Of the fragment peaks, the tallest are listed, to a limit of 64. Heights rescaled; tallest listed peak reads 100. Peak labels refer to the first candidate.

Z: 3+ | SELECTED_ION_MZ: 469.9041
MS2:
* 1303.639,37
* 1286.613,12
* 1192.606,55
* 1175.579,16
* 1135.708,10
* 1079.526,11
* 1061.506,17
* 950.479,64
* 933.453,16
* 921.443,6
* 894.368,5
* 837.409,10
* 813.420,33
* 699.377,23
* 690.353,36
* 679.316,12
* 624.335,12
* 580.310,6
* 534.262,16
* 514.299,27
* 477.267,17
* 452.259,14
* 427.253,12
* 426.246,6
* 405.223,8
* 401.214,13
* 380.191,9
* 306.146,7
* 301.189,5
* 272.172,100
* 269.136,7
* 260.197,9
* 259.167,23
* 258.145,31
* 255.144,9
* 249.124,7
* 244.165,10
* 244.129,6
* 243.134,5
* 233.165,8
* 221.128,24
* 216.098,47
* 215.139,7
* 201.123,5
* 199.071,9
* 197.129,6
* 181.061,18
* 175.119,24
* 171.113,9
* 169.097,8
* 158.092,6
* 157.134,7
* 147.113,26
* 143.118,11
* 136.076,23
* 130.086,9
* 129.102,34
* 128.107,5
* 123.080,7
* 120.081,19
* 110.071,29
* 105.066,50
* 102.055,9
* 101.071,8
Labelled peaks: 175.119 is y1+ +R; 272.172 is y2+ +P; 401.214 is y3+ +E; 514.299 is y4+ +L; 699.377 is y6+ +GQ; 813.420 is y7+ +N; 950.479 is y8+ +H; 1079.526 is y9+ +E; 1192.606 is y10+ +L; 216.098 is b2+ +SQ; 158.092 is y1-NH3+; 255.144 is y2-NH3+; 933.453 is y8-NH3+; 1061.506 is y9-H2O+; 1175.579 is y10-NH3+; 1303.639 is y11-NH3+; 199.071 is b2-NH3+; 301.189 is a3+; 215.139 is internal-LE-CO; 243.134 is internal-LE; 380.191 is internal-LEH; 101.071 is imm Q; 102.055 is imm E; 110.071 is imm H
Peptide candidates:
  SQLEHNGQLEPR [0.99]
Mods: none; Calculated mass: 1406.6902 Da; Precursor mass error: +0.2 ppm; Bond coverage: 9 of 11; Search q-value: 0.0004

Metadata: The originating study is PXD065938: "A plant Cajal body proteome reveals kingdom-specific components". Organism: Nicotiana benthamiana. The sample: material: leaf nuclear fractions and isolated Cajal bodies; extract: fluorescence-activated sorted nuclei and particles, crosslink reversed; method: label-free, Orbitrap Exploris 480, top20 HCD; pooled peak list. Digestion: trypsin. Fragment peaks have been charge-reduced to 1+ wherever their charge could be determined.